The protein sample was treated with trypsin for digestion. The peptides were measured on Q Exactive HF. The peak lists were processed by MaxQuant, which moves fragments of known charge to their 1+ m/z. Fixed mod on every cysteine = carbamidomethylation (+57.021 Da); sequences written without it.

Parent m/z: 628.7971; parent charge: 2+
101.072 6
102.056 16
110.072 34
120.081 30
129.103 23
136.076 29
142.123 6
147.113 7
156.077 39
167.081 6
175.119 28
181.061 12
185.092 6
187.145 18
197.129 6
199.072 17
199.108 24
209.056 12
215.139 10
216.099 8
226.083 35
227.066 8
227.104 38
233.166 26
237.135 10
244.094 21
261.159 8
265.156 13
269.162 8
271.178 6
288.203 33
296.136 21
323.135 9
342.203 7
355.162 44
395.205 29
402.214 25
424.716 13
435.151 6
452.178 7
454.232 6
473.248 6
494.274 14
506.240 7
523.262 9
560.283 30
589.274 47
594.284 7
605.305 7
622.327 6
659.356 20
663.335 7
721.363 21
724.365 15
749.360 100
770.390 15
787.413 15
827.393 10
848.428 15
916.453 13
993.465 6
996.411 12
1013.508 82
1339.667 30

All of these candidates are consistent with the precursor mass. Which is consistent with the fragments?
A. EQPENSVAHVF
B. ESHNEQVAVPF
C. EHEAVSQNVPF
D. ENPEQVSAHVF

D, which is ENPEQVSAHVF. The b and y ions that match come to 5 for A, 0 for B, 0 for C and 9 for D.

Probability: 99%
Fragment annotation: 101.07 immonium Q | 102.06 a1+ | 110.07 immonium H | 120.08 immonium F | 216.10 a2+ | 226.08 b2-H2O+ | 227.07 b2-NH3+ | 244.09 b2+ | 265.16 y2+ | 296.14 internal SAH | 323.14 b3-H2O+ | 355.16 internal PEQ | 395.21 internal VSAH | 402.21 y3+ | 452.18 b4-H2O+ | 454.23 internal PEQV | 473.25 y4+ | 560.28 y5+ | 659.36 y6+ | 770.39 y7-NH3+ | 787.41 y7+ | 916.45 y8+ | 1013.51 y9+